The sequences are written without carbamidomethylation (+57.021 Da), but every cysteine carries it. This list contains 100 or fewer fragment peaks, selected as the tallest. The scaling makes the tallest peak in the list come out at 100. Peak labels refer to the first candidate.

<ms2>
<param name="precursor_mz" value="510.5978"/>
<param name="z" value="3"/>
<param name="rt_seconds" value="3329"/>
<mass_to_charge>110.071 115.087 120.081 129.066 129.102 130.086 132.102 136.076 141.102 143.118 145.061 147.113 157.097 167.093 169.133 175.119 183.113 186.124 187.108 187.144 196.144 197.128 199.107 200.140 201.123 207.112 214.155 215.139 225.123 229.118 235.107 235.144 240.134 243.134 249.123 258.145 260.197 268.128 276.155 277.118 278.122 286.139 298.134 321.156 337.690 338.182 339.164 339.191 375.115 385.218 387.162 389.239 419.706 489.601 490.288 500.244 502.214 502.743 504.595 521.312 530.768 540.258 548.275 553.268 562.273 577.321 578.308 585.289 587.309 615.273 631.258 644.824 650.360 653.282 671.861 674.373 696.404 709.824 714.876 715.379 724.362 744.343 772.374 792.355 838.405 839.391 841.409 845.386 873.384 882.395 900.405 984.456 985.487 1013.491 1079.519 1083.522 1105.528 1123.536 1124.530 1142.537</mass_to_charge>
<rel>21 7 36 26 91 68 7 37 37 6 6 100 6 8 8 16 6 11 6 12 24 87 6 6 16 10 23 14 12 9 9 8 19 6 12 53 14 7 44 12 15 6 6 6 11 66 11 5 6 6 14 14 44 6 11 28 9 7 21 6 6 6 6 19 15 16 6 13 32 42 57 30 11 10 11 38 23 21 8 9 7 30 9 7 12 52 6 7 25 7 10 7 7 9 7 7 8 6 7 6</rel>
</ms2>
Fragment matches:
mz,ion
147.113,y1+ +K
276.155,y2+ +E
389.239,y3+ +I
490.288,y4+ +T
577.321,y5+ +S
674.373,y6+ +P
337.690,y6++
530.768,y9++ +RDD
587.309,y10++ +L
644.824,y11++ +D
129.102,y1-H2O+
130.086,y1-NH3+
258.145,y2-H2O+
772.374,y7-NH3+
578.308,y10-H2O++
225.123,b2-NH3+
339.164,b3-H2O+
724.362,b6-NH3+
838.405,b7-H2O+
839.391,b7-NH3+
419.706,b7-H2O++
1123.536,b10-H2O+
1124.530,b10-NH3+
562.273,b10-H2O++
214.155,a2+
504.595,p-H2O+++
268.128,int PST-H2O
286.139,int PST
385.218,int DLR
387.162,int RDD
500.244,int DLRD
Peptide: QIDLRDDPSTIEK
Probability correct: 99%
PTMs: none
Formula: C64H108N18O25
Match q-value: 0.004
Protein: Cell division control protein 42 homolog (CDC42, Q2KJ93)
Residues: 116-128
Neutral mass: 1528.772 Da
Cleavage: one end was not made by the enzyme

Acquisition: Species: Bos taurus. Sample details: material: rod outer segment membranes. Protease for the digest: trypsin. Measured on Orbitrap Exploris 480 (HCD).